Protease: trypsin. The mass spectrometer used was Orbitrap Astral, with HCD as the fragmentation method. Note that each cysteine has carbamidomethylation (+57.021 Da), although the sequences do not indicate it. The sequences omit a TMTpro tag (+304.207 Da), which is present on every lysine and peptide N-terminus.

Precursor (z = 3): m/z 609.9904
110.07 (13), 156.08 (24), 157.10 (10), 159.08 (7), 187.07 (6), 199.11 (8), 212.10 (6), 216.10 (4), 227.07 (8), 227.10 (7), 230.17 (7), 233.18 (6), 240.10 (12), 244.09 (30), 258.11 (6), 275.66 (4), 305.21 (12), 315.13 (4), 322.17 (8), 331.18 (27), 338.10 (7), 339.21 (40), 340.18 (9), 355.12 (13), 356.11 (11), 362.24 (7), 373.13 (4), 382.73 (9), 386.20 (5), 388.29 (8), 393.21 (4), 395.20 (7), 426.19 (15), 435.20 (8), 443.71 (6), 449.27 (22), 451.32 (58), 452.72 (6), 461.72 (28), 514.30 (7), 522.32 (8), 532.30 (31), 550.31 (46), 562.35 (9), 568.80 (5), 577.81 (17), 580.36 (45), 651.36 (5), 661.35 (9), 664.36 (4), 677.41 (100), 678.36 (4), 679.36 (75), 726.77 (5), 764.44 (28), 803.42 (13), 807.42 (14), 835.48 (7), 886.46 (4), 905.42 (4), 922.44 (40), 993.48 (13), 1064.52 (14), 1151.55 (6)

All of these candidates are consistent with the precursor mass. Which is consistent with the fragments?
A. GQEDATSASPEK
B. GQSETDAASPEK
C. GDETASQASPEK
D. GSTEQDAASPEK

D (GSTEQDAASPEK). Looking at matched b and y ions, we get 11 for A, 13 for B, 11 for C and 16 for D.

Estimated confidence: 99%
Peak identities: 159.08 = AS internal, 187.07 = DA internal, 199.11 = PE-CO internal, 216.10 = QD-CO internal, 227.10 = PE internal, 240.10 = EQ-H2O internal, 244.09 = QD internal, 258.11 = EQ internal, 305.21 = tag ion, 315.13 = QDA internal, 339.21 = y3^2+, 355.12 = EQD-H2O internal, 362.24 = b1, 373.13 = EQD internal, 382.73 = y4^2+, 449.27 = b2, 451.32 = y1, 522.32 = a3, 532.30 = b3-H2O, 550.31 = b3, 562.35 = y2-H2O, 580.36 = y2, 651.36 = a4, 661.35 = b4-H2O, 677.41 = y3, 679.36 = b4, 764.44 = y4, 807.42 = b5, 835.48 = y5, 905.42 = b6-NH3, 922.44 = b6, 993.48 = b7, 1064.52 = b8, 1151.55 = b9